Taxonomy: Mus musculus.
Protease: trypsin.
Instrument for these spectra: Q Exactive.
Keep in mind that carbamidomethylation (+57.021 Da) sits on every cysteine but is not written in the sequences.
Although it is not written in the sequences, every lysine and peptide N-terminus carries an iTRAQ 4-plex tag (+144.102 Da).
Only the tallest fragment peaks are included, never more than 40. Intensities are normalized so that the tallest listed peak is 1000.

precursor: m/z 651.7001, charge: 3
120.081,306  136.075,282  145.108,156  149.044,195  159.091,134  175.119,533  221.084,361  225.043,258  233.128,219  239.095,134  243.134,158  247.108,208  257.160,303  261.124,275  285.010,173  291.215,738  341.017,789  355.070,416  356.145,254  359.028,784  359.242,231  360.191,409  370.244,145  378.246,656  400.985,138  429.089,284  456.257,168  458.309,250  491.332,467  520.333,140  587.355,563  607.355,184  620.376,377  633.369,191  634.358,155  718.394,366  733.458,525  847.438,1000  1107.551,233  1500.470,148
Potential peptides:
1) TLVEMEPYLLELSK 99%
Chemical formula: C84[13C]6H149N17[15N]2O26S
Share of listed intensity explained: 49%
Bond coverage: 11 of 13
Fragment assignments: 136.08 immonium Y | 145.11 whole tag | 233.13 internal PY-CO | 243.13 internal LE | 261.12 internal PY | 291.22 y(1)+ | 359.24 b(2)+ | 378.25 y(2)+ | 458.31 b(3)+ | 491.33 y(3)+ | 587.36 b(4)+ | 620.38 y(4)+ | 718.39 b(5)+ | 733.46 y(5)+ | 847.44 b(6)+ | 1107.55 b(8)+